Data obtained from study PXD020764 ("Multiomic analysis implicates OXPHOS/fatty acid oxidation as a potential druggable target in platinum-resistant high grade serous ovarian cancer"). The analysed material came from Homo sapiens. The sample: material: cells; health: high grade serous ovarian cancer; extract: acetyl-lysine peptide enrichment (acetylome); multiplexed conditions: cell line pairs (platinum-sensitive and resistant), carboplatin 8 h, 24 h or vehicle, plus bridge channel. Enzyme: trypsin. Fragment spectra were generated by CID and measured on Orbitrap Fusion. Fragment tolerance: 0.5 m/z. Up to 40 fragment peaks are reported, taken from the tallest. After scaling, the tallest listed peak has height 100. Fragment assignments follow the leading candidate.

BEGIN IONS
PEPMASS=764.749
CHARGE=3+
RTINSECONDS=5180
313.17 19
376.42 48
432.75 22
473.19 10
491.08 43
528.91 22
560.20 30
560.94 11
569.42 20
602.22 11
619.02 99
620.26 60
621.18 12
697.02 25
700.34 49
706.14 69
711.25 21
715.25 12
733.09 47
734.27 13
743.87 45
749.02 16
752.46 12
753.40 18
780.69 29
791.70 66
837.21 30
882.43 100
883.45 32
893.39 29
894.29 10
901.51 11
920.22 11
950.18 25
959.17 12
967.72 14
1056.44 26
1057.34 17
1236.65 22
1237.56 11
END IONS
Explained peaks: 491.08 is y2+, 620.26 is y3+, 893.39 is y5+, 1056.44 is y6+, 528.91 is y6++, 706.14 is y10++, 882.43 is b6+, 569.42 is b9++, 1236.65 is b10+, 619.02 is b10++, 700.34 is b11++, 780.69 is b12++, 837.21 is b13++, 901.51 is b14++, 959.17 is b15++, 473.19 is y2-H2O+, 602.22 is y3-H2O+, 715.25 is y4-H2O+, 697.02 is y10-H2O++, 753.40 is y11-H2O++, 560.20 is b9-H2O++, 621.18 is y3+ iso1, 883.45 is b6+ iso1, 894.29 is y5+ iso1, 1057.34 is y6+ iso1, 1237.56 is b10+ iso1
Best match: [+229.1629]-APNK[+42.0106]SLPSAVYC[+57.0215]IEDK[+229.1629]
Reliability: 0.99
Modifications: a TMT 6/10/11-plex tag on the N-terminus, acetylation on K4, carbamidomethylation on C12 and a TMT 6/10/11-plex tag on K16
Elemental formula: C96[13C]8H168N22[15N]2O31S
Share of listed intensity explained: 69%
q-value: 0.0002
Protein match: U4/U6.U5 tri-snRNP-associated protein 1 (SART1, O43290)
Organism: Homo sapiens
Neutral mass: 2291.225 Da